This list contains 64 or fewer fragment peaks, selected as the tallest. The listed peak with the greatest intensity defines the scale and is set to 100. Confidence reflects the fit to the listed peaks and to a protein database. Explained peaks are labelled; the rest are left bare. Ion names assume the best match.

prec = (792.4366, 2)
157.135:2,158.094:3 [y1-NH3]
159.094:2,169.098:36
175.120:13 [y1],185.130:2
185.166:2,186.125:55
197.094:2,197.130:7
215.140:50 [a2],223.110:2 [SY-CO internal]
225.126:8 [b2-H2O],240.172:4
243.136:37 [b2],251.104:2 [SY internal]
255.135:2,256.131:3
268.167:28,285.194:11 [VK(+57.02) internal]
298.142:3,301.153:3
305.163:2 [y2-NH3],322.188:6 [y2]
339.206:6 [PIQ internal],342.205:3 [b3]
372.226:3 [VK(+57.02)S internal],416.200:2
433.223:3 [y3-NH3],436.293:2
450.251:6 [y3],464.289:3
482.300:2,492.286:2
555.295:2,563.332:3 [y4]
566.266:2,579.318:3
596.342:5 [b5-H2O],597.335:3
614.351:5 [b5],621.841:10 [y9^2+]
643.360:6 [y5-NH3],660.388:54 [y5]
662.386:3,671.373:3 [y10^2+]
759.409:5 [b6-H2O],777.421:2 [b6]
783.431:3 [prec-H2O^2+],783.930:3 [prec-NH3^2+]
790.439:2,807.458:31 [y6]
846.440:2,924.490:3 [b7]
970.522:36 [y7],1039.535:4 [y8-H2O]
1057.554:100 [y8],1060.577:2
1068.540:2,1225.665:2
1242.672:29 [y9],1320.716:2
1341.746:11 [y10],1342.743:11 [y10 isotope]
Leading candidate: EIVK(+57.02)SYFPIQFR, fairly high, 90%
PTMs: carbamidomethylation on K4
Precursor mass error: +5.0 ppm
Matched intensity: 72%
Bonds covered: 10 of 11
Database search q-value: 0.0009

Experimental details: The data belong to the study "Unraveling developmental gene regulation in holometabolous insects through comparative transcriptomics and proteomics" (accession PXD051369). Material from Bombyx mori was analysed. Conditions of this sample: material: whole animal; time: egg, freshly laid (white); stage: egg. Proteins were digested with trypsin. Instrument used: Orbitrap Exploris 480. Fragmentation used: HCD.